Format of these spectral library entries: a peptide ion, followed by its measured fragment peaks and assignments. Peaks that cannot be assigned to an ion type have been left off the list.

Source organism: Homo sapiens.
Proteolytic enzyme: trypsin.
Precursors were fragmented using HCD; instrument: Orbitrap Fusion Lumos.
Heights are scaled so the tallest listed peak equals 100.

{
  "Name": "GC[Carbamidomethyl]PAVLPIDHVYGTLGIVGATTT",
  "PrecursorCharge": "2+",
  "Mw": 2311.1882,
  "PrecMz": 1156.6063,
  "peaks": {"203.103": [34, "y2-H2O"], "212.104": [19, "int. GAT-H2O"], "218.060": [38, "b2"], "221.114": [21, "y2"], "228.135": [20, "int. VGA"], "230.114": [17, "int. GAT"], "268.167": [100, "int. PAV"], "270.183": [20, "int. GIV"], "329.130": [18, "int. C[Carbamidomethyl]PA"], "352.164": [14, "int. DHV"], "358.156": [15, "a4"], "381.252": [40, "int. PAVL"], "386.151": [67, "b4"], "432.214": [15, "y5-H2O"], "457.224": [25, "a5"], "463.233": [31, "int. PIDH"], "485.221": [73, "b5"], "549.287": [17, "y6"], "562.302": [57, "int. PIDHV"], "570.308": [32, "a6"], "598.304": [46, "b6"], "725.365": [34, "int. PIDHVY"], "1060.524": [25, "b10"], "1159.597": [37, "b11"], "1322.682": [36, "b12"], "1462.710": [14, "b14-H2O"], "1480.722": [19, "b14"], "1593.812": [18, "b15"], "1650.830": [41, "b16"], "1714.905": [20, "y17"], "1763.910": [29, "b17"], "1764.919": [38, "b17 M+1"], "1862.981": [18, "b18"]}
}
Reliability: 99%